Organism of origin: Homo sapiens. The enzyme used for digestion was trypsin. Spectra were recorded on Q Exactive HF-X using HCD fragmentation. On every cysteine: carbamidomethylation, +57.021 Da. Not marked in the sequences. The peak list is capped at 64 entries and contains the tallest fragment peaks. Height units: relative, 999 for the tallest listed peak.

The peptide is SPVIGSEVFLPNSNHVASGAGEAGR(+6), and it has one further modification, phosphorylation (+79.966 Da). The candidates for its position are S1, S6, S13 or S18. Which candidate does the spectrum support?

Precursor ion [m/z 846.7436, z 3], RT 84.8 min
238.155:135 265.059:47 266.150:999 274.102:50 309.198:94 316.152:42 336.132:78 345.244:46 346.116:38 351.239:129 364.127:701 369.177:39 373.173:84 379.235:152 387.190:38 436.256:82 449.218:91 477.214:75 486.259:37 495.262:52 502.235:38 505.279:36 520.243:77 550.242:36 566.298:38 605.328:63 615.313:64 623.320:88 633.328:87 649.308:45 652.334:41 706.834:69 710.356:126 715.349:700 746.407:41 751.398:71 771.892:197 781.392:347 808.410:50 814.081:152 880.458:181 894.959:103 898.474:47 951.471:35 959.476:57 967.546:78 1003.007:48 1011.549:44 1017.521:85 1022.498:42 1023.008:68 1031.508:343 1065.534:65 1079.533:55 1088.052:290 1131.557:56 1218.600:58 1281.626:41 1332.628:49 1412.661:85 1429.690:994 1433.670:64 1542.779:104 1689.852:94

Checked against b_3 at 364.127, y_21^2+ at 1031.508 and y_22^2+ at 1088.052: S1 fits, no fit for S6. The modification must be on S1, not on S13, to fit b_3 at 364.127, y_15^2+ at 715.349 and y_15 at 1429.690. With the modification on S1 there is a fit to b_3 at 364.127, y_15^2+ at 715.349 and y_15 at 1429.690; with it on S18 there is not. Site: S1. Peptide: S(ph)PVIGSEVFLPNSNHVASGAGEAGR(+6).

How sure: secure, 99%
Assignments: b_3-H3PO4 (266.150), y_15 (1429.690), b_3 (364.127), y_15^2+ (715.349), y_9 (781.392), y_21^2+ (1031.508), y_22^2+ (1088.052), y_16^2+ (771.892), y_10 (880.458), prec-H3PO4^3+ (814.081), b_4-H3PO4 (379.235), y_8 (710.356), y_16 (1542.779), y_18^2+ (894.959), y_17 (1689.852), y_3 (309.198), a_4 (449.218), y_7 (623.320), y_15-NH3 (1412.661), y_11 (1017.521), internal GSEV (373.173), b_5-H3PO4 (436.256), a_3 (336.132), b_4 (477.214), b_8-H3PO4 (751.398), y_15-NH3^2+ (706.834), y_21-NH3^2+ (1023.008), y_13 (1218.600), y_19^2+ (959.476), y_12 (1131.557), y_22-NH3^2+ (1079.533), y_5 (495.262), internal GSE (274.102), y_14 (1332.628), y_20^2+ (1003.007), b_2 (265.059), b_9-H3PO4 (898.474), internal PNSNHV (649.308), b_10-H3PO4 (1011.549), internal SEV (316.152), b_7-H3PO4 (652.334), internal IGSE (387.190), b_3-H2O (346.116), y_6 (566.298), internal PNSNH (550.242)